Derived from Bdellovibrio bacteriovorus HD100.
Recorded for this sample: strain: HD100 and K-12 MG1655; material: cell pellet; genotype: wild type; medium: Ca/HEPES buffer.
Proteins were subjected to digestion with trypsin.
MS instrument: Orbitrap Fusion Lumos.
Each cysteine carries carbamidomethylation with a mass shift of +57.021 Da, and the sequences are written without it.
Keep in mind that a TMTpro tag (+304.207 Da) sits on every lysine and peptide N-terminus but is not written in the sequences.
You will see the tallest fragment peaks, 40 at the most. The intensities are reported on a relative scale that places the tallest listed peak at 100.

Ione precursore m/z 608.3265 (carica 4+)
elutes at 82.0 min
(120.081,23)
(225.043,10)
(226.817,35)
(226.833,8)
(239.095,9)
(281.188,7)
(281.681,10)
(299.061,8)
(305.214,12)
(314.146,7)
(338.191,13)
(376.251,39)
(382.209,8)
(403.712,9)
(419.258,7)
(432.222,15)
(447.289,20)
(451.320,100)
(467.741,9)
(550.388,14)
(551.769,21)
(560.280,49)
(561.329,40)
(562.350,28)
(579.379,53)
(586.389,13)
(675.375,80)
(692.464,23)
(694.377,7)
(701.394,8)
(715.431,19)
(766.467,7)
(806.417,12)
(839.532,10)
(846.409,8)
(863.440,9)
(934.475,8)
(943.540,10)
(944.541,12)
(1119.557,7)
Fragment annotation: y1 (451.320), y2 (579.379), y3 (692.464), y4 (839.532), b1 (376.251), b2 (447.289), b3 (561.329), b4 (675.375), b5 (806.417), b6 (863.440), b7 (934.475), b9 (1119.557), y2-17 (562.350), y2-17^2 (281.681), b6-17 (846.409), int(GANA) (314.146), immonium F (120.081), cleaved tag (305.214)
Suggested sequence: AANNMGANALTEEFLQK
Confidence: low, 50%
Competing matches: AANNMGANAITEEFLQK, low, 50%
Mass alone cannot separate the I and L versions.
Observed mass: 2429.277 Da
Probable second peptide in the scan: APLELDLSEVK (3+, m/z 608.03): y2 (550.388), b3 (586.389), b4 (715.431), y4 (766.467), b6 (943.540)